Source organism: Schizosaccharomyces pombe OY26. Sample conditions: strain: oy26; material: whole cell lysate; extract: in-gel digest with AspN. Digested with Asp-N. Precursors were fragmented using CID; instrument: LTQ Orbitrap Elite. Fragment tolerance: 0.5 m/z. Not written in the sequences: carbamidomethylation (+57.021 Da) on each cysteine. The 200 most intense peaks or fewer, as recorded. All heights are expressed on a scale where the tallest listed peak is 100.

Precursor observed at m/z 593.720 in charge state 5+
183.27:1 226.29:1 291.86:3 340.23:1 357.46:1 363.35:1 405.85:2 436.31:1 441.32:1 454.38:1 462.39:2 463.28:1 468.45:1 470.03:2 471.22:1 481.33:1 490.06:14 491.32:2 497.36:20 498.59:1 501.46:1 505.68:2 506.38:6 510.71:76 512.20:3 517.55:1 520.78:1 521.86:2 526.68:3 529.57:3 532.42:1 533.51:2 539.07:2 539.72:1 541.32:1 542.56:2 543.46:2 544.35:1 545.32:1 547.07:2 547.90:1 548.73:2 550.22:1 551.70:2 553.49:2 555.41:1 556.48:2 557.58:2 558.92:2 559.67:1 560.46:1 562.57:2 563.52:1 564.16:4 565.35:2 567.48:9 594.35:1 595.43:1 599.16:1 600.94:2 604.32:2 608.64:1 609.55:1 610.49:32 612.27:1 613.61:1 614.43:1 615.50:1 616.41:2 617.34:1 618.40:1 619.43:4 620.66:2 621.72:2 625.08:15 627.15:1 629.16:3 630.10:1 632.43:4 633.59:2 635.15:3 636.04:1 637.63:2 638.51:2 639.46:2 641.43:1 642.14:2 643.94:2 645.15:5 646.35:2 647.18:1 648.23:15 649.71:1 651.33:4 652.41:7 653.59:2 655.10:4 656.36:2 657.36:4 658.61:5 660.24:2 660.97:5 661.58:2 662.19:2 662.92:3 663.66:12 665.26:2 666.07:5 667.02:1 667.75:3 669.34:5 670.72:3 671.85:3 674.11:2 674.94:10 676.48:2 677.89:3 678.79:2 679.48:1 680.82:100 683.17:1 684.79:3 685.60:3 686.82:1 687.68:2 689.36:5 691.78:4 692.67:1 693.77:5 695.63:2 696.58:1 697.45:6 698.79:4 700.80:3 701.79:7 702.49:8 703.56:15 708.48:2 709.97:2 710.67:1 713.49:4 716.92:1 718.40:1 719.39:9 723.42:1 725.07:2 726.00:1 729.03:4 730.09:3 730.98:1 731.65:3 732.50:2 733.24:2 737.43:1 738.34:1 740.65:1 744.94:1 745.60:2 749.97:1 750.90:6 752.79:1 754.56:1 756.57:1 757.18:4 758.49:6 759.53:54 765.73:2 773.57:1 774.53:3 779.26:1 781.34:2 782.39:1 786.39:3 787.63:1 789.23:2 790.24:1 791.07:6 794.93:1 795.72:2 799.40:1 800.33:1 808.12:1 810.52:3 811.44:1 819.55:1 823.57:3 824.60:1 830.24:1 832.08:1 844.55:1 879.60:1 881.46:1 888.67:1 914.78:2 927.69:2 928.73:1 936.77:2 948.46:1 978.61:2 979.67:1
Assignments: y9^2+ 490.06; b17^3+ 625.08; b13^2+ 702.49; b20^3+ 719.39
Best hit: DPSLRKMGTGNVFIKNLDPAIDNKALH
Assignment confidence: 0.99
Formula: C130H214N38O39S
Calculated monoisotopic mass: 2963.5651 Da
Intensity explained: 6%
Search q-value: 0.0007
Protein: Polyadenylate-binding protein, cytoplasmic and nuclear (pab1, P31209)
Taxon: Schizosaccharomyces pombe
Observed mass: 2963.564 Da